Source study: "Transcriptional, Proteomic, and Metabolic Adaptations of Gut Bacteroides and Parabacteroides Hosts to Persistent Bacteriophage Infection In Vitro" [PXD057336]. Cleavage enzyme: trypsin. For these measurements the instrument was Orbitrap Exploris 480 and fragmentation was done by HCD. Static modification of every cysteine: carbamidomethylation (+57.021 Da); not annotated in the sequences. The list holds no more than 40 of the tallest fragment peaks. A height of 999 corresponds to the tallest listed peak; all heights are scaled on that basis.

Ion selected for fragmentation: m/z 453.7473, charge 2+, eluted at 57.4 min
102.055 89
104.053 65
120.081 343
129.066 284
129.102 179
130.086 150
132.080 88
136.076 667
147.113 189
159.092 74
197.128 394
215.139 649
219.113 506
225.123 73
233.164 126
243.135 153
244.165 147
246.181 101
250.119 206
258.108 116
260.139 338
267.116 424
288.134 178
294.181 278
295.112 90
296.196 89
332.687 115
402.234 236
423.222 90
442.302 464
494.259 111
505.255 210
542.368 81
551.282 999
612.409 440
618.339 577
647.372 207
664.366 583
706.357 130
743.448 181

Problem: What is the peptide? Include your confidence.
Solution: EIIGAEFK
Match probability: 90%
Close rivals: none in contention

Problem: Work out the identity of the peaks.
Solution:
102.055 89 a1
104.053 65 unassigned
120.081 343 imm. F
129.066 284 unassigned
129.102 179 y1-H2O
130.086 150 y1-NH3
132.080 88 unassigned
136.076 667 unassigned
147.113 189 y1
159.092 74 unassigned
197.128 394 unassigned
215.139 649 a2
219.113 506 unassigned
225.123 73 b2-H2O
233.164 126 unassigned
243.135 153 b2
244.165 147 unassigned
246.181 101 unassigned
250.119 206 unassigned
258.108 116 GAE internal
260.139 338 unassigned
267.116 424 unassigned
288.134 178 unassigned
294.181 278 y2
295.112 90 unassigned
296.196 89 unassigned
332.687 115 y6²⁺
402.234 236 unassigned
423.222 90 y3
442.302 464 unassigned
494.259 111 y4
505.255 210 unassigned
542.368 81 unassigned
551.282 999 y5
612.409 440 unassigned
618.339 577 unassigned
647.372 207 unassigned
664.366 583 y6
706.357 130 unassigned
743.448 181 unassigned

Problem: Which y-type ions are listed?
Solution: y1, y2, y3, y4, y5 and y6.

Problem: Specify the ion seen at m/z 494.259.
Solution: The identity of the m/z 494.259 peak is y4: the last 4 residues (AEFK), charge 1+.

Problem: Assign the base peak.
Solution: The ion y5 accounts for m/z 551.282: the last 5 residues (GAEFK), charge 1+.